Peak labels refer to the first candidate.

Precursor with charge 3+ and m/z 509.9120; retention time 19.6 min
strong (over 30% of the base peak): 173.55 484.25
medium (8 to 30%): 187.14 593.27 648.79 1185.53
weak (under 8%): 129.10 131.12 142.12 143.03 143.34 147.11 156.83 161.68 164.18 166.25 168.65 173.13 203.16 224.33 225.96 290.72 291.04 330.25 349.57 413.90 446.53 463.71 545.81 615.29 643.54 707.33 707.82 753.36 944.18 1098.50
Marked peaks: 187.14 = a2, 463.71 = y8^2, 484.25 = y4, 593.27 = y11^2, 615.29 = y5, 648.79 = y12-17^2, 707.82 = y13^2, 1098.50 = y10, 1185.53 = y11
Best match: ITQSTASSHMPPDR - 90%
Calculated monoisotopic mass: 1526.7147 Da
Precursor mass error: -0.4 ppm
Matched intensity: 32%
Cleavages seen: 6 of 13
Species: Mus musculus
Observed mass: 1526.714 Da

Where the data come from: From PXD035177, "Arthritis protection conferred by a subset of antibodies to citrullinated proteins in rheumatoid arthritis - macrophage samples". Species: Mus musculus. Recorded for this sample: material: macrophage protein extract; treatment: LPS stimulation overnight; dose: 500 ng/ml LPS; extract: immunoprecipitation with biotinylated monoclonal antibody. Proteolytic enzyme: trypsin. Recorded with HCD fragmentation (instrument: Orbitrap Fusion Lumos).